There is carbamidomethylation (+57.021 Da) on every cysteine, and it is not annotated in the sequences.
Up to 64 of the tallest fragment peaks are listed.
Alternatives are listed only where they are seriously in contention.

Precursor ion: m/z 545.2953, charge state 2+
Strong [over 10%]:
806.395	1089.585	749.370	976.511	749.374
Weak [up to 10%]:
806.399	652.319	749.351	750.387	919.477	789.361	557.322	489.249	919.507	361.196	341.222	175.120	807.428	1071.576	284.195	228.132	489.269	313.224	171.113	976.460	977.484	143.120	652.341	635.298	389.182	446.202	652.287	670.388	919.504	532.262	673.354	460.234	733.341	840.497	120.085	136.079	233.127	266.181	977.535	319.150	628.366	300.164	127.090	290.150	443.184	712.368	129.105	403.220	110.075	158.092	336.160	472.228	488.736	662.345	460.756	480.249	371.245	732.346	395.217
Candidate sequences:
#1 LGIGPYQWR (confidence 0.99)
PTMs: none
Elemental formula: C52H76N14O12
Calculated mass: 1088.5767 Da
Mass error: -0.6 ppm
Share of listed intensity explained: 64%
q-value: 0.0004
Protein: Fn3_like domain-containing protein (TASK_LOCUS4124, A0A0R3W2P8)
Location: 67-75
Explained peaks:
175.120 y1
361.196 y2
489.249 y3
652.319 y4
749.374 y5
806.395 y6
919.477 y7
976.511 y8
171.113 b2
284.195 b3
341.222 b4
158.092 y1-NH3
472.228 y3-NH3
635.298 y4-NH3
732.346 y5-NH3
789.361 y6-NH3
480.249 y8-NH3 2+
266.181 b3-H2O
712.368 b7-NH3
143.120 a2
313.224 a4
1089.585 prec
228.132 internal-GIG
389.182 internal-PYQ
446.202 internal-GPYQ

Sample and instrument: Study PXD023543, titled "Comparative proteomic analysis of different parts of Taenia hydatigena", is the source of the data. Taxon: Taenia hydatigena. The protease here was trypsin. Measured on TripleTOF 5600.